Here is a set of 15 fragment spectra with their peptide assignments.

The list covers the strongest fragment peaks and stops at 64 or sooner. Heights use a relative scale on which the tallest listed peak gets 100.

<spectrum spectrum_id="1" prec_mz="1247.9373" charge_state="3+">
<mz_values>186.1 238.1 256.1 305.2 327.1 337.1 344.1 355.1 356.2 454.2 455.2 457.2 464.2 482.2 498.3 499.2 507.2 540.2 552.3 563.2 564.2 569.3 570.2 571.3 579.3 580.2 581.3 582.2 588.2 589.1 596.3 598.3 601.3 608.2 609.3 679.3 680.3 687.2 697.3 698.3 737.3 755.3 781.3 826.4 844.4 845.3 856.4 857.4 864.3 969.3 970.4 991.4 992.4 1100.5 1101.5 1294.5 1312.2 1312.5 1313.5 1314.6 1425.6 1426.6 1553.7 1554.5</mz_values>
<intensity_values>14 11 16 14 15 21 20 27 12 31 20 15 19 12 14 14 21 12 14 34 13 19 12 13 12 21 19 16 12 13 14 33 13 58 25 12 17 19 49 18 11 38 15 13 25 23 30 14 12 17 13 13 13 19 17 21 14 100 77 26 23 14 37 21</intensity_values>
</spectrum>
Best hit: QDPGTVVFFNADGETLGQVNVGALPDMLTFTSDGTK
Conf.: good, 90%
Modified residues: none
Molecular formula: C164H253N41O57S
Explained intensity: 57%
Bond coverage: 15 of 35
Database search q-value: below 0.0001
Order taken from the database: Q1-T5, N10-V21, G22-A23, P25-D26, S32-D33, G34-K36
Labelled peaks:
305.2,y3
507.2,y5
608.2,y6
755.3,y7
856.4,y8
969.3,y9
1100.5,y10
1312.5,y12
1425.6,y13
1553.7,y15
499.2,b5
598.3,b6
697.3,b7
844.4,b8
991.4,b9
737.3,y7-H2O
482.2,b5-NH3
580.2,b6-H2O
679.3,b7-H2O
680.3,b7-NH3
826.4,b8-H2O
609.3,y6 iso1
698.3,b7 iso1
857.4,y8 iso1
970.4,y9 iso1
1101.5,y10 iso1
1313.5,y12 iso1
1426.6,y13 iso1
1554.5,y15 iso1

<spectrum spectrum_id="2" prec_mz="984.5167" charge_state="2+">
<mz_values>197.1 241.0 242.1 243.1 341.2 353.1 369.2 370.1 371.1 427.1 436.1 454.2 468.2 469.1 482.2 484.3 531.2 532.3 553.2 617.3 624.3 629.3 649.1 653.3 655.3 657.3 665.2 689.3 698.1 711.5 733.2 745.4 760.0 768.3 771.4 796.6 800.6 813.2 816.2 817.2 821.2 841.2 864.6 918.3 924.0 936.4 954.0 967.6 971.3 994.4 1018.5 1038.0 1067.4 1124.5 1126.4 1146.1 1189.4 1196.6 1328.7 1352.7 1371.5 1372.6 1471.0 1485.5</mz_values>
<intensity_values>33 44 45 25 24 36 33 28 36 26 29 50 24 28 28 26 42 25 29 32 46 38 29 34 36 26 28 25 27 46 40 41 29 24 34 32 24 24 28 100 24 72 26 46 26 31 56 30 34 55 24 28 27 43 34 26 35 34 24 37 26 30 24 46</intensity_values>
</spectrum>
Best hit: KELIINYTEMSPFVQR
Conf.: good, 90%
Modified residues: none
Molecular formula: C89H142N22O26S
Explained intensity: 15%
Bond coverage: 6 of 15
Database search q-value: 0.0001
Order taken from the database: K1-L3, Y7-E9, S11-R16
Labelled peaks:
733.2,y6
864.6,y7
1371.5,y11
371.1,b3
484.3,b4
711.5,b6
531.2,y4-H2O
241.0,b2-NH3
353.1,b3-H2O

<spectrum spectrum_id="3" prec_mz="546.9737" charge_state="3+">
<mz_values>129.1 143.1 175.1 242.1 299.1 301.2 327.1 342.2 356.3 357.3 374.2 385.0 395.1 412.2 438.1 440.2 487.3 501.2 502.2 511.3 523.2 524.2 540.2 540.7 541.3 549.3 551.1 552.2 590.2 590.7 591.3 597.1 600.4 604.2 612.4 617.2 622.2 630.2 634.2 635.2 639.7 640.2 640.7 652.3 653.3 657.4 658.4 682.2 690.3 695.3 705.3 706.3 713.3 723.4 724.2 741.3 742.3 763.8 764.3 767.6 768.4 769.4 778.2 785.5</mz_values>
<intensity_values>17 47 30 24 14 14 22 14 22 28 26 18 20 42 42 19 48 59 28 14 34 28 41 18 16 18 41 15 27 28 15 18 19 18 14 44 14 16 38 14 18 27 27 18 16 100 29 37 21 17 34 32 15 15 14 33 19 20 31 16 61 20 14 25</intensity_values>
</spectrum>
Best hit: EPDNLTALQGLLQVK
Conf.: firm, 99%
Modified residues: none
Molecular formula: C72H123N19O24
Explained intensity: 23%
Bond coverage: 7 of 14
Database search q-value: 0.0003
Order taken from the database: E1-D3, N4-A7, Q13-K15
Labelled peaks:
374.2,y3
487.3,y4
600.4,y5
657.4,y6
785.5,y7
342.2,b3
741.3,b7
129.1,y1-H2O
438.1,b4-H2O
652.3,b6-H2O
658.4,y6 iso1
742.3,b7 iso1

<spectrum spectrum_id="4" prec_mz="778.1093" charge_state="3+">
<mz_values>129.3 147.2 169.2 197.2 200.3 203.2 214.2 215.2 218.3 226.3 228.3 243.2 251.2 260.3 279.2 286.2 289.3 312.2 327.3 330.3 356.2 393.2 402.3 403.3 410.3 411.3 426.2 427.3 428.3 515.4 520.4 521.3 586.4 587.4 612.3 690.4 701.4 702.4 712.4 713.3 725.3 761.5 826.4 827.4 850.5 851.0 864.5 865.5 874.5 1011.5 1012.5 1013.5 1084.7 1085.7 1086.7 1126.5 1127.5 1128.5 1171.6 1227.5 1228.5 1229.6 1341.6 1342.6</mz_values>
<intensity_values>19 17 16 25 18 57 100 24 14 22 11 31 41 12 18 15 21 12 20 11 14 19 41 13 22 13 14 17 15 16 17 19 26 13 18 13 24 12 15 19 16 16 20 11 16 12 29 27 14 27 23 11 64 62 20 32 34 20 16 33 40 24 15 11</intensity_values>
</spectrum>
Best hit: FMNQIAVDSNKPILAGIFLLK
Conf.: firm, 99%
Modified residues: none
Molecular formula: C109H178N26O28S
Explained intensity: 21%
Bond coverage: 10 of 20
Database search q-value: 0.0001
Order taken from the database: F1-M2, I5-K11, P12-I13, G16-I17, F18-L19
Labelled peaks:
147.2,y1
260.3,y2
520.4,y4
690.4,y6
761.5,y7
874.5,y8
1084.7,y10
279.2,b2
393.2,b3
521.3,b4
243.2,y2-NH3
356.2,y3-NH3
251.2,a2
850.5,b16++ or y16++

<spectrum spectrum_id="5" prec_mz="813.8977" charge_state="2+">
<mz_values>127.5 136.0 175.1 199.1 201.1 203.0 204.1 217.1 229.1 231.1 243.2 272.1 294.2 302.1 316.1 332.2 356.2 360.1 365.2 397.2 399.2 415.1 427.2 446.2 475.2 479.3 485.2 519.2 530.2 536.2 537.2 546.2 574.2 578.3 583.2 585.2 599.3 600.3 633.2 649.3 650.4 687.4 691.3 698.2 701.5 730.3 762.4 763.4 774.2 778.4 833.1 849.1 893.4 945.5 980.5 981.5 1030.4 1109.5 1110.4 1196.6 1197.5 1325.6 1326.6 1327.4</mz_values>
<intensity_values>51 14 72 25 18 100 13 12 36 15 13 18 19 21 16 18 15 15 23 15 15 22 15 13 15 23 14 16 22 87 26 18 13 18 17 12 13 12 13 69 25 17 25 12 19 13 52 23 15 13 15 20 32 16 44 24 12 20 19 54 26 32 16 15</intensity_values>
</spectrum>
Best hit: AMVESESMLLGNAFK
Conf.: firm, 99%
Modified residues: none
Molecular formula: C70H115N17O23S2
Explained intensity: 53%
Bond coverage: 13 of 14
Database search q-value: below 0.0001
Order taken from the database: F14-K15
Labelled peaks:
294.2,y2
365.2,y3
479.3,y4
536.2,y5
649.3,y6
762.4,y7
893.4,y8
980.5,y9
1109.5,y10
1196.6,y11
1325.6,y12
778.4,y14++
203.0,b2
302.1,b3
519.2,y5-NH3
175.1,a2
537.2,y5 iso1
650.4,y6 iso1
763.4,y7 iso1
981.5,y9 iso1
1197.5,y11 iso1
1326.6,y12 iso1

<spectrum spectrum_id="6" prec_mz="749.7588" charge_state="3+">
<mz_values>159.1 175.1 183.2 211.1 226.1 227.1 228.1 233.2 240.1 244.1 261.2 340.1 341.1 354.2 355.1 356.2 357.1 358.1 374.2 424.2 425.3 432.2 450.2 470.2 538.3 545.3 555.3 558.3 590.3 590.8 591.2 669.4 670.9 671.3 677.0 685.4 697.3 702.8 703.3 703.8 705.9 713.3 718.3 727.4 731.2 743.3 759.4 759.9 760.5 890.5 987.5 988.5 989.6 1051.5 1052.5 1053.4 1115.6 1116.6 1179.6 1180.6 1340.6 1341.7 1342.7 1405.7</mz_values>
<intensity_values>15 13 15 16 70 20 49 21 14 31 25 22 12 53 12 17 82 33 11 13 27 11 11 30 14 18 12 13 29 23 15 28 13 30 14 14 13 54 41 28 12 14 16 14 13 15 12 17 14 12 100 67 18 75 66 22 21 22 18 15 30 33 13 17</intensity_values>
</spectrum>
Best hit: LNEILFLPQKPYM(ox)VLGSLR
Conf.: firm, 99%
Modified residues: oxidation on M13
Molecular formula: C105H171N25O27S
Explained intensity: 27%
Bond coverage: 10 of 18
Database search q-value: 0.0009
Order taken from the database: L1-N2, L5-F6, P8-Q9, P11-V14, G16-L18
Labelled peaks:
175.1,y1
432.2,y4
545.3,y5
1051.5,y9
1179.6,y10
702.8,y12++
759.9,y13++
228.1,b2
357.1,b3
470.2,b4
211.1,b2-NH3
340.1,b3-NH3
713.3,b6-NH3
1180.6,y10 iso1

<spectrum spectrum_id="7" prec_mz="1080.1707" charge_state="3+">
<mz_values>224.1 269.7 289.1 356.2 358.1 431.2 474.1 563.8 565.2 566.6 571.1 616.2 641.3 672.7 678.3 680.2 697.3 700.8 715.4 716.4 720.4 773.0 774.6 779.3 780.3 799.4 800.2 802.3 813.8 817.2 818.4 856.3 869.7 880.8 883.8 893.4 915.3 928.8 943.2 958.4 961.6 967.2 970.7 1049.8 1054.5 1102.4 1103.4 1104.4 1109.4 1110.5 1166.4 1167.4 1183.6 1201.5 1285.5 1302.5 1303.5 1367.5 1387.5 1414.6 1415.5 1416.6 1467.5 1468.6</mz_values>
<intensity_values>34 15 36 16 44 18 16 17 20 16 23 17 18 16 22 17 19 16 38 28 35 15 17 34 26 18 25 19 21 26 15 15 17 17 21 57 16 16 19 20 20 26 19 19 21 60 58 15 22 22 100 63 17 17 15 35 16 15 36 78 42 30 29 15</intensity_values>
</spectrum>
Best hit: AC(cam)GLAGIRPGTAC(cam)EPLM(ox)TTVGSQDTTGPM(ox)TR
Conf.: good, 90%
Modified residues: carbamidomethylation on C2, carbamidomethylation on C13, oxidation on M17 and oxidation on M29
Molecular formula: C130H220N40O48S4
Explained intensity: 29%
Bond coverage: 9 of 30
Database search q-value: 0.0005
Order taken from the database: A1-R8, P9-T11, A12-C13, P15-M17, T18-V20, S22-D24, T26-R31
Labelled peaks:
678.3,y6
779.3,y7
1109.4,y10
1166.4,y11
1467.5,y14
799.4,b8
1054.5,b11
1285.5,b13
1414.6,b14
289.1,b3 or y5++
1167.4,y11 iso1
1415.5,b14 iso1
1468.6,y14 iso1

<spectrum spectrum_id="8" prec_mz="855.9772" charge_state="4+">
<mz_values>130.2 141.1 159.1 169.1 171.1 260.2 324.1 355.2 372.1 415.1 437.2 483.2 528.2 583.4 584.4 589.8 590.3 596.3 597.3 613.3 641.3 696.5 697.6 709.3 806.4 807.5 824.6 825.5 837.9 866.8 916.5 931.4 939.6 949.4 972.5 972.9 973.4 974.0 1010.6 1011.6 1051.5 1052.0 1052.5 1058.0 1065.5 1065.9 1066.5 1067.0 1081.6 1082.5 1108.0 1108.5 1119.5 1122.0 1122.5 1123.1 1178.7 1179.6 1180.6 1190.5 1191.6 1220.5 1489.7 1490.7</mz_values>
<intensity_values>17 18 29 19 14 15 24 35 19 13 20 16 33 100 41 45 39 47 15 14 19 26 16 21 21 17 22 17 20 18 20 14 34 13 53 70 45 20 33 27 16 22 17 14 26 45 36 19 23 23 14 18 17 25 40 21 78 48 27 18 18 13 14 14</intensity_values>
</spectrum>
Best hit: IGVEEIIAGISHERPNLDWLPAADQLPLLLK
Conf.: firm, 99%
Modified residues: none
Molecular formula: C157H254N40O45
Explained intensity: 49%
Bond coverage: 15 of 30
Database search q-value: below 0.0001
Order taken from the database: I1-G2, I7-S11, H12-D18, P27-L29, L30-K31
Labelled peaks:
260.2,y2
583.4,y5
696.5,y6
824.6,y7
939.6,y8
1010.6,y9
1081.6,y10
1178.7,y11
589.8,y11++
1051.5,y28+++
171.1,b2
528.2,b5
641.3,b6
1082.5,b11
972.9,b18++
1065.9,b19++
1122.5,b20++
355.2,y3-H2O
613.3,a6
159.1,immonium W
584.4,y5 iso1
1011.6,y9 iso1
1179.6,y11 iso1

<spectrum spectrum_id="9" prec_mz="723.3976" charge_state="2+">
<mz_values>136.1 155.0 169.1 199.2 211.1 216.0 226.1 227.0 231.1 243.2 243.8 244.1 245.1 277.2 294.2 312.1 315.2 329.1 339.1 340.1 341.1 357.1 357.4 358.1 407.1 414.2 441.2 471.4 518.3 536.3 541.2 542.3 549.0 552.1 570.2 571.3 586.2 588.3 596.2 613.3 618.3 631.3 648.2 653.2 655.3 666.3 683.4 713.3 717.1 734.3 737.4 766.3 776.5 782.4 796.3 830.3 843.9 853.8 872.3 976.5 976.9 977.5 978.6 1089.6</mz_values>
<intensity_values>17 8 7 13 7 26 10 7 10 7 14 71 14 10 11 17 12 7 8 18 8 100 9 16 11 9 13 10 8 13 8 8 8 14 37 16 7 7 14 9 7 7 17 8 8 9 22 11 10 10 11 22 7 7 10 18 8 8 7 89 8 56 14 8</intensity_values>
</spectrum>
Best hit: NELIPLTEEIFK
Conf.: firm, 99%
Modified residues: none
Molecular formula: C67H108N14O21
Explained intensity: 38%
Bond coverage: 7 of 11
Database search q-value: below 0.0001
Order taken from the database: P5-L6, T7-E8, E9-I10, F11-K12
Labelled peaks:
294.2,y2
536.3,y4
766.3,y6
976.5,y8
1089.6,y9
666.3,y11++
244.1,b2
357.1,b3
277.2,y2-NH3
518.3,y4-H2O
226.1,b2-H2O
339.1,b3-H2O
340.1,b3-NH3
329.1,a3

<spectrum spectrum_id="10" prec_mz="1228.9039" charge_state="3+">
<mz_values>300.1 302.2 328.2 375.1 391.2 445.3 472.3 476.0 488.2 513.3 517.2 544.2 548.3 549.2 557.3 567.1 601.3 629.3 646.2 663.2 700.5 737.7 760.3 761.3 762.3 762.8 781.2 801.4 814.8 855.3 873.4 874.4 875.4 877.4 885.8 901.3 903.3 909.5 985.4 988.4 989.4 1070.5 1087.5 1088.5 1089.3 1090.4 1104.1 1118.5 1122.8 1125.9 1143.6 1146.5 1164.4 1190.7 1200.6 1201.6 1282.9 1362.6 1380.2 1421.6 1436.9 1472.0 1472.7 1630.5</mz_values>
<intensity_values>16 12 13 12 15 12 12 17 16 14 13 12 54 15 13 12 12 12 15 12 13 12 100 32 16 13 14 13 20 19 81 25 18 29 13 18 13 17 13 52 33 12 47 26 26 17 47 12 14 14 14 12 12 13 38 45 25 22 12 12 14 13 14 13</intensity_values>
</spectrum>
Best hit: GGASFNWQDNLDHGEPNPNYSAILVDIPDSQTGR
Conf.: good, 90%
Modified residues: none
Molecular formula: C159H234N46O56
Explained intensity: 45%
Bond coverage: 9 of 33
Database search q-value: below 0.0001
Order taken from the database: G1-D12, H13-E15, P16-I23, S30-R34
Labelled peaks:
548.3,y5
663.2,y6
760.3,y7
873.4,y8
988.4,y9
1087.5,y10
544.2,y10++
1200.6,y11
1190.7,y22++
814.8,b15++
646.2,y6-NH3
1070.5,y10-NH3
517.2,b6-NH3
549.2,y5 iso1
761.3,y7 iso1
874.4,y8 iso1
989.4,y9 iso1
1088.5,y10 iso1

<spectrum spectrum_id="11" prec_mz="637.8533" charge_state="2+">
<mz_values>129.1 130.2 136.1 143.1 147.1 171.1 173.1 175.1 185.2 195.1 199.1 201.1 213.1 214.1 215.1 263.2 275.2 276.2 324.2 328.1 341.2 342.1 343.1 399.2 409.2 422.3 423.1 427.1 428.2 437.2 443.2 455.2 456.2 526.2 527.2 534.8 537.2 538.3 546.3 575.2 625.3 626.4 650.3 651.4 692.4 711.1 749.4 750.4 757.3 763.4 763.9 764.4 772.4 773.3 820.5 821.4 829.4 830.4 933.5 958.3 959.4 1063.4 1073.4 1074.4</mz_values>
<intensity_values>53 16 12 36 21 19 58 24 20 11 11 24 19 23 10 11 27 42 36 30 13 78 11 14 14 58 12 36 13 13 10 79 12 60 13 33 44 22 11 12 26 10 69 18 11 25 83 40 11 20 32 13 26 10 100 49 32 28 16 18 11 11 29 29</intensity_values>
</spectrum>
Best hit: (pyro)-QTELAVIDFKK
Conf.: firm, 99%
Modified residues: cyclisation to pyroglutamate on the N-terminus
Molecular formula: C59H95N13O18
Explained intensity: 57%
Bond coverage: 9 of 10
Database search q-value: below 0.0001
Order taken from the database: Q1-T2
Labelled peaks:
147.1,y1
275.2,y2
422.3,y3
537.2,y4
650.3,y5
749.4,y6
820.5,y7
933.5,y8
213.1,b2
342.1,b3
455.2,b4
526.2,b5
625.3,b6
129.1,y1-H2O
195.1,b2-H2O
324.2,b3-H2O
437.2,b4-H2O
185.2,a2
427.1,a4
423.1,y3 iso1
456.2,b4 iso1
527.2,b5 iso1
626.4,b6 iso1
651.4,y5 iso1
750.4,y6 iso1
821.4,y7 iso1

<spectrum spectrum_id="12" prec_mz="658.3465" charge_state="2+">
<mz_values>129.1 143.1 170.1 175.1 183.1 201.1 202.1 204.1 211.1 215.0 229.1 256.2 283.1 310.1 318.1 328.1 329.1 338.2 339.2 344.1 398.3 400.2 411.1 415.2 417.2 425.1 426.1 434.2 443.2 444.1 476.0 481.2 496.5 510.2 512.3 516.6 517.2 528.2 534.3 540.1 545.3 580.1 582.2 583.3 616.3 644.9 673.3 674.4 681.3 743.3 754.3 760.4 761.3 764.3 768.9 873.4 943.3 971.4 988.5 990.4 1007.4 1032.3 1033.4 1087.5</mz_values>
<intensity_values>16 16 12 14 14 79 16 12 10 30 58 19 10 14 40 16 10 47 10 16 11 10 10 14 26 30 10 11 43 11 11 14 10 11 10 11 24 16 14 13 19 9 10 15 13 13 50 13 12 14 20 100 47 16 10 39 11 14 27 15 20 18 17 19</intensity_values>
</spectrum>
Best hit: EVVDISGAQVNGK
Conf.: firm, 99%
Modified residues: none
Molecular formula: C55H94N16O21
Explained intensity: 57%
Bond coverage: 10 of 12
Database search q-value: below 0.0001
Order taken from the database: E1-V2, G12-K13
Labelled peaks:
204.1,y2
318.1,y3
417.2,y4
545.3,y5
616.3,y6
673.3,y7
760.4,y8
873.4,y9
988.5,y10
1087.5,y11
229.1,b2
328.1,b3
443.2,b4
129.1,y1-H2O
400.2,y4-NH3
211.1,b2-H2O
310.1,b3-H2O
425.1,b4-H2O
201.1,a2
415.2,a4
528.2,a5 or y5-NH3
743.3,y8-NH3 or a8
426.1,b4-H2O iso1
444.1,b4 iso1
674.4,y7 iso1
761.3,y8 iso1

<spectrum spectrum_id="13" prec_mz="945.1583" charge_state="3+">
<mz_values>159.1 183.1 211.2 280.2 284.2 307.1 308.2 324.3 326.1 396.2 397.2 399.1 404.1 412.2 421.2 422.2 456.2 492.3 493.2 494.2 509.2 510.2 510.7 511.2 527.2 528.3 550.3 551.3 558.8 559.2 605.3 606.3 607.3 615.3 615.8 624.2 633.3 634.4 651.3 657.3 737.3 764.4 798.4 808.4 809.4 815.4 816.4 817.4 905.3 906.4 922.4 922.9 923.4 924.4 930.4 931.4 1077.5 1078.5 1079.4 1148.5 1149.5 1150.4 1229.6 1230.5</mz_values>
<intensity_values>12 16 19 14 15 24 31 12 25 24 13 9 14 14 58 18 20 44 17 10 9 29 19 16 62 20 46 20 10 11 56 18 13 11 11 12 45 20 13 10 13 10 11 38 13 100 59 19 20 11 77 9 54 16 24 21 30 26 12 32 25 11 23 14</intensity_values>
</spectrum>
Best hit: DPWGAPLANPPLLETLAFDPILANC(cam)K
Conf.: firm, 99%
Modified residues: carbamidomethylation on C25
Molecular formula: C131H201N31O37S
Explained intensity: 59%
Bond coverage: 16 of 25
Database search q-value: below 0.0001
Order taken from the database: D1-W3, P10-L12, L13-L16, P20-I21, C25-K26
Labelled peaks:
307.1,y2
421.2,y3
211.2,y3++
492.3,y4
605.3,y5
815.4,y7
930.4,y8
1077.5,y9
1148.5,y10
399.1,b3
456.2,b4
527.2,b5
624.2,b6
737.3,b7
808.4,b8
922.4,b9
1229.6,b12
404.1,y3-NH3
798.4,y7-NH3
509.2,b5-H2O
159.1,immonium W
422.2,y3 iso1
493.2,y4 iso1
528.3,b5 iso1
606.3,y5 iso1
809.4,b8 iso1
816.4,y7 iso1
1078.5,y9 iso1
1149.5,y10 iso1
1230.5,b12 iso1

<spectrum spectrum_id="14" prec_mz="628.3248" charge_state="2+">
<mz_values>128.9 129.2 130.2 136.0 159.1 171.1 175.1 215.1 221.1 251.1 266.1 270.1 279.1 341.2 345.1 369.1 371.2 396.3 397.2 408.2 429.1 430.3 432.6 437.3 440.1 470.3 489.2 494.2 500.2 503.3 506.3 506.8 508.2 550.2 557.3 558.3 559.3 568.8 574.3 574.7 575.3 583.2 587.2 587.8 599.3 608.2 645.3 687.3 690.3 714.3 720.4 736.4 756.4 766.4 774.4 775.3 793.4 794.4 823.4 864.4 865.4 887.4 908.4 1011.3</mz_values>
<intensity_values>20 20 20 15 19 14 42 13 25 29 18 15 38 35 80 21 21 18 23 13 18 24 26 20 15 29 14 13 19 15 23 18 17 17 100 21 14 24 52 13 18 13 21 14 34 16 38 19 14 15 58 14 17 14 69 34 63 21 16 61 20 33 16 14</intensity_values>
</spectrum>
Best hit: DYLAGHEVPVR
Conf.: firm, 99%
Modified residues: none
Molecular formula: C56H86N16O17
Explained intensity: 27%
Bond coverage: 8 of 10
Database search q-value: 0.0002
Order taken from the database: D1-Y2, P9-V10
Labelled peaks:
175.1,y1
371.2,y3
470.3,y4
599.3,y5
736.4,y6
793.4,y7
397.2,y7++
864.4,y8
432.6,y8++
489.2,y9++
279.1,b2
251.1,a2
136.0,immonium Y
794.4,y7 iso1
865.4,y8 iso1

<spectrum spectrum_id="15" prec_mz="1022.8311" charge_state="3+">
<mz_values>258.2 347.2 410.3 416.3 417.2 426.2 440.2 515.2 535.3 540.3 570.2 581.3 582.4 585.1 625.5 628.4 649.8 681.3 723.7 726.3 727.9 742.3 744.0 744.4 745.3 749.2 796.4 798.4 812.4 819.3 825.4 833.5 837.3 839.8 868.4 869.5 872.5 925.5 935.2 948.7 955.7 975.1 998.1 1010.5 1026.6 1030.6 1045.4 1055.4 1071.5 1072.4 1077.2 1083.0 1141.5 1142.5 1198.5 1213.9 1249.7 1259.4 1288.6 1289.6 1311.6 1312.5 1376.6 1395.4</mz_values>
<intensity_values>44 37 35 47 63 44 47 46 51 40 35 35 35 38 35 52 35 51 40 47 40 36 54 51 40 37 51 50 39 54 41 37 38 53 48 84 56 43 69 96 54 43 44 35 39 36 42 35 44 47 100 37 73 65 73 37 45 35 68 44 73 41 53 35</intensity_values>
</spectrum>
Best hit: EKDAHYVVESTGLFTTFDSASNHLAAGAK
Conf.: good, 90%
Modified residues: none
Molecular formula: C135H204N36O46
Explained intensity: 27%
Bond coverage: 13 of 28
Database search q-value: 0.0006
Order taken from the database: E1-K2, D3-H5, V8-E9, S10-T11, G12-L13, F14-T15, S19-A20, S21-L24, A25-K29
Labelled peaks:
417.2,y5
868.4,y9
1026.6,y11
1141.5,y12
1288.6,y13
819.3,y16++
742.3,y22+++
258.2,b2
581.3,b5
744.4,b6
1071.5,b9
1259.4,b11
839.8,b15++
726.3,b6-H2O
825.4,b7-H2O
1142.5,y12 iso1
1289.6,y13 iso1

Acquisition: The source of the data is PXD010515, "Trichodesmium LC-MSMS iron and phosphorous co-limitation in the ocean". The sample under study is from Trichodesmium erythraeum IMS101. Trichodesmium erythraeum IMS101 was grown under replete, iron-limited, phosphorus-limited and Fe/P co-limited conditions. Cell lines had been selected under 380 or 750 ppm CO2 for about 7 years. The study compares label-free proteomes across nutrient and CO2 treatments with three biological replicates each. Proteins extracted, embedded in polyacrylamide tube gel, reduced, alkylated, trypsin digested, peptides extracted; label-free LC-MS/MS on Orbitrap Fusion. Experimental condition: strain: IMS101. Digestion enzyme: trypsin. Note that the instrument was Orbitrap Fusion. Fragment masses are of low resolution, good to about 0.5 m/z.